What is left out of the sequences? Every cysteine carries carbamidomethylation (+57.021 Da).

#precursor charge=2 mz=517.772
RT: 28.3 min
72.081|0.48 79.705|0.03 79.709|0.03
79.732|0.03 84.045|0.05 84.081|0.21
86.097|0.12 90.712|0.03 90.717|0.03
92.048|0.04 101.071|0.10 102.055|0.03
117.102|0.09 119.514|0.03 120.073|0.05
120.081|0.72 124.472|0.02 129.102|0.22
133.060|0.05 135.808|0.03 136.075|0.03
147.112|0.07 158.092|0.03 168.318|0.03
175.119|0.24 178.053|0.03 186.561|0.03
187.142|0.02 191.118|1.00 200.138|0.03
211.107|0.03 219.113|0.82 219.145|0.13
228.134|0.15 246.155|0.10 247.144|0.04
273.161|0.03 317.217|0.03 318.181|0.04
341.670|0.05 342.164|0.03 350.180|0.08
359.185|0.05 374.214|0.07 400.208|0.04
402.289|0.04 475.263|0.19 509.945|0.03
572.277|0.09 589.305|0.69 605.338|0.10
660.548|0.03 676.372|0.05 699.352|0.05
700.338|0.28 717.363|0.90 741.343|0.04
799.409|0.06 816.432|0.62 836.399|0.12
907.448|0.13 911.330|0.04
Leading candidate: AFVQNTQAR
ID confidence: 99%
Calculated mass: 1033.5305 Da; Share of listed intensity explained: 76%; Cleavages seen: 7 of 8; Measured neutral mass: 1033.529 Da; Peptide ends: one end was not made by the enzyme; Order not shown by the fragments: A1-F2
Annotated peaks: immonium V 72.081 | immonium Q-NH3 84.045 | immonium Q 101.071 | immonium F 120.081 | y1-NH3+ 158.092 | y1+ 175.119 | a2+ 191.118 | int. VQ-CO 200.138 | b2+ 219.113 | int. VQ 228.134 | y2+ 246.155 | int. FV 247.144 | b3+ 318.181 | y6-H2O++ 350.180 | y6++ 359.185 | y3+ 374.214 | y7-NH3++ 400.208 | y4+ 475.263 | y5-NH3+ 572.277 | y5+ 589.305 | y6-H2O+ 699.352 | y6-NH3+ 700.338 | y6+ 717.363 | y7-NH3+ 799.409 | y7+ 816.432

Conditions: Recorded for this sample: organism: bacterioplankton community (unclassified bacteria); material: seawater, 0.2-3 µm filter fraction (free-living bacteria); setting: coastal North Sea, 1 m depth, spring phytoplankton bloom; time: sampling day 7; time of day: 9 pm (late); fraction: gel slice 20. Digestion was done with trypsin. The peptide ions were fragmented by HCD; the mass spectrometer was Q Exactive.